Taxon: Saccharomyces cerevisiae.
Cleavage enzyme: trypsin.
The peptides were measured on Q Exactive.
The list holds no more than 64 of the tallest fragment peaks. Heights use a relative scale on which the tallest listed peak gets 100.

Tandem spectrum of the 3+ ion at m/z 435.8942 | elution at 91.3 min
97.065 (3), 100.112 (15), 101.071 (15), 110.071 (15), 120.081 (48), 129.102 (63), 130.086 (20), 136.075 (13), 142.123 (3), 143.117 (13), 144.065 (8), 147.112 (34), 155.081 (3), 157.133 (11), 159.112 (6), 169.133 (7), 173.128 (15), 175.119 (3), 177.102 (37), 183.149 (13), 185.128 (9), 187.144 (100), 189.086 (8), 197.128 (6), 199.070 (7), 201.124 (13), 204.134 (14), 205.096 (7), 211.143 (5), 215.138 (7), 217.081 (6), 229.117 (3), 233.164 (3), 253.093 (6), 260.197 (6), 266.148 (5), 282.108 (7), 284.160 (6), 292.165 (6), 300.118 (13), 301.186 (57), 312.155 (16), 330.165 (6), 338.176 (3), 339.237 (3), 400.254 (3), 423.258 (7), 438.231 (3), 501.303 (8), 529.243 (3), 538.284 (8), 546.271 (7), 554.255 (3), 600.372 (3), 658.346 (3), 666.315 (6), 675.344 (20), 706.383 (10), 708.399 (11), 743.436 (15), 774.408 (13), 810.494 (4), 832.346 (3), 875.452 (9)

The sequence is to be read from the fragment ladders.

For precursor m/z 435.8942 and charge 3+: neutral mass 1304.661 Da.

Series: y; read from: C-terminus; start: water plus a proton (19.018):
y1 147.112: +128.094 = K
y2 260.197: +113.085 = L/I
y3 423.258: +163.061 = Y
y4 538.284: +115.026 = D
y5 675.344: +137.060 = H
y6 774.408: +99.064 = V
y7 875.452: +101.044 = T
From the end of the y ladder to the whole peptide (MH+): 430.22 = an unread stretch

b fragments, read from the N-terminus, starting with one proton (1.007):
b2 215.138: +214.131 = perhaps L/I + T (order unknown)
b3 330.165: +115.027 = D

Joining the ladders at b 330.165 and y 875.452: 101.06 = T

From these steps alone: <214.131>DTTVHDYLK. Read L as L or I.

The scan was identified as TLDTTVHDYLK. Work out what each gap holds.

214.131 = TL (calculated 214.132)
The whole peptide comes to 1304.661 Da, against 1304.661 measured.

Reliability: 0.99
Assigned peaks: a2 = 187.14 | y1-H2O = 129.10 | y1 = 147.11 | y5 = 675.34 | y1-NH3 = 130.09 | b3-H2O = 312.16 | imm H = 110.07 | imm Y = 136.08 | y6 = 774.41 | y7 = 875.45 | y4 = 538.28 | b2 = 215.14 | y3 = 423.26 | y9²⁺ = 546.27 | b2-H2O = 197.13 | y2 = 260.20 | b3 = 330.17 | y7²⁺ = 438.23 | internal HDYL = 529.24 | y5²⁺ = 338.18